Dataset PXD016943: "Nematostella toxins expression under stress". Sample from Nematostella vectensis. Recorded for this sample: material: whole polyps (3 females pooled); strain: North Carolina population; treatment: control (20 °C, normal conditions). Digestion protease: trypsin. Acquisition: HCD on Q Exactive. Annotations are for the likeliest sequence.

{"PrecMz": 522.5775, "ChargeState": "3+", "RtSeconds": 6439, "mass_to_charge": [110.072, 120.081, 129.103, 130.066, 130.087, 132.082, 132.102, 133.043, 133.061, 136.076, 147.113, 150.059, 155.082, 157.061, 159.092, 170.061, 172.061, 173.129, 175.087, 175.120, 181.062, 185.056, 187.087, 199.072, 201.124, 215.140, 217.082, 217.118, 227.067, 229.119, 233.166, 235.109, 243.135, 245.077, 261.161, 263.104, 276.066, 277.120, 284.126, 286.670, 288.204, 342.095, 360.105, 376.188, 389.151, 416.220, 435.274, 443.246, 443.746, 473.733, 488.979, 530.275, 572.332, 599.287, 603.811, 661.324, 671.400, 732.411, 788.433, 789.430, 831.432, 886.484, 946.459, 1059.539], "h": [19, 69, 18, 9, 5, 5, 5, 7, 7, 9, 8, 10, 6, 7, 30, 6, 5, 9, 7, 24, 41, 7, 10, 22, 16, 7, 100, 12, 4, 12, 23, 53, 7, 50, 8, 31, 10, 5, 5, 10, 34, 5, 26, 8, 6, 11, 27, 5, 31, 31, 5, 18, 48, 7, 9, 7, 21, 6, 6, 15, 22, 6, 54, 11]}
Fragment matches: {"Imm-H": 110.072, "Imm-F": 120.081, "Imm-C(cam)": 133.043, "y1": 175.120, "internal ID-CO": 201.124, "a2": 217.082, "b2-H2O": 227.067, "internal ID": 229.119, "internal FI-CO": 233.166, "internal DF-CO": 235.109, "b2": 245.077, "internal FI": 261.161, "internal DF": 263.104, "internal DC[Carbamidomethyl]": 276.066, "y4^2": 286.670, "y2": 288.204, "b3-H2O": 342.095, "b3": 360.105, "internal DFI": 376.188, "internal IDC[Carbamidomethyl]": 389.151, "y6^2": 416.220, "y3": 435.274, "y7^2": 473.733, "y8^2": 530.275, "y4": 572.332, "y9^2": 603.811, "y10^2": 661.324, "y5": 671.400, "y6": 831.432, "y7": 946.459, "y8": 1059.539}
Peptide call: DEDFIDC[Carbamidomethyl]VHFIR
Confidence: 99%
Mods: carbamidomethylation on C7 | Elemental formula: C69H100N18O22S | Intensity explained: 69% | Protein: Alanine--glyoxylate aminotransferase (NEMVEDRAFT_v1g170730, A7SHM7) | Protein's organism: Nematostella vectensis | Neutral mass: 1564.711 Da